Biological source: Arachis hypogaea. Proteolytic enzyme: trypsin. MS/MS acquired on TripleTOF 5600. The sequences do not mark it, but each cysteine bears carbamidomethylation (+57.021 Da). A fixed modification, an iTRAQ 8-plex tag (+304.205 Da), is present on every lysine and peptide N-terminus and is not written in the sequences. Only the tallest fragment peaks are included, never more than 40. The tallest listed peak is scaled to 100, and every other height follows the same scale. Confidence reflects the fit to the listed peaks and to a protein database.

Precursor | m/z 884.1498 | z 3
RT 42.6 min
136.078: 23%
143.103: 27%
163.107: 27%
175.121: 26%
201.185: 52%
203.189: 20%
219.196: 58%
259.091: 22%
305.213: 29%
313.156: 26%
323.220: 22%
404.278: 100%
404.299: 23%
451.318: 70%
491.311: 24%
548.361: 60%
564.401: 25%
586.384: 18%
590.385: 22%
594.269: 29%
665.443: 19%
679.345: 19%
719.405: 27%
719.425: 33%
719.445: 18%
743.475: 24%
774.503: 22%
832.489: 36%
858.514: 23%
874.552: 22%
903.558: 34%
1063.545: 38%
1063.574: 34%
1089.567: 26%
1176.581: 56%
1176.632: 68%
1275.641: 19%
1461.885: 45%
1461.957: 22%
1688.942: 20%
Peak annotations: 175.12: y1, 743.48: y7, 858.51: y8, 1089.57: y10, 1176.58: y11, 590.39: b3, 719.43: b4, 903.56: b6, 1063.57: b7, 305.21: whole tag
Call: TALELACPNTVSCADILAVATR - 90%
Modified residues: only the fixed ones; Chemical formula: C105[13C]7H192N31[15N]O37S2; Mass error: +19.0 ppm; Explained intensity: 23%; Bond coverage: 9 of 21; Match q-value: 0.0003; Taxon: Arachis hypogaea